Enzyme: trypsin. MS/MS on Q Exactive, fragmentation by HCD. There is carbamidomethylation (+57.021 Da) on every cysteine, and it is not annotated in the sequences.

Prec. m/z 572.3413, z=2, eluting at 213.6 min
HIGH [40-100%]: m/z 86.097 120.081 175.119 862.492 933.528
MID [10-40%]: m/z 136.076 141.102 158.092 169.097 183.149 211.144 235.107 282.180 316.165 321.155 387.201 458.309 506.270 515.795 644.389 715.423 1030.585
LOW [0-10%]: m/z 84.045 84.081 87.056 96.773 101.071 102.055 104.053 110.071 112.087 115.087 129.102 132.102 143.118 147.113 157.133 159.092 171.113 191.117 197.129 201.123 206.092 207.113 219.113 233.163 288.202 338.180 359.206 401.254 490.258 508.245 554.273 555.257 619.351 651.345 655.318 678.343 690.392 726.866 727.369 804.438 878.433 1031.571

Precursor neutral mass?
1142.668 Da, i.e. (m/z − 1.00728) × 2.

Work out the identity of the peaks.
y1 +R at 175.119, y2 +L at 288.202, y4 +AV at 458.309, y5 +W at 644.389, y6 +A at 715.423, y7 +F at 862.492, y8 +A at 933.528, y9 +P at 1030.585, y9++ at 515.795, b2 +LP at 211.144, b3 +A at 282.180, y1-NH3 at 158.092, a2 at 183.149, int(PA-CO) at 141.102, int(AV-CO) at 143.118, int(PA) at 169.097, int(AV) at 171.113, int(AF-CO) at 191.117, int(AF) at 219.113, int(PAF) at 316.165, int(PAFA) at 387.201, L/I immonium at 86.097, R-NH3 immonium at 112.087, F immonium at 120.081, W immonium at 159.092

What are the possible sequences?
* LPAFAWAVLR - very high

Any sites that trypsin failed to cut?
Zero.

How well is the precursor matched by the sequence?
We calculate m/z 572.3373, so the error is +7.0 ppm.

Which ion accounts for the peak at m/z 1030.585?
m/z 1030.585 is identified as y9, representing the last 9 residues (PAFAWAVLR), charge 1+.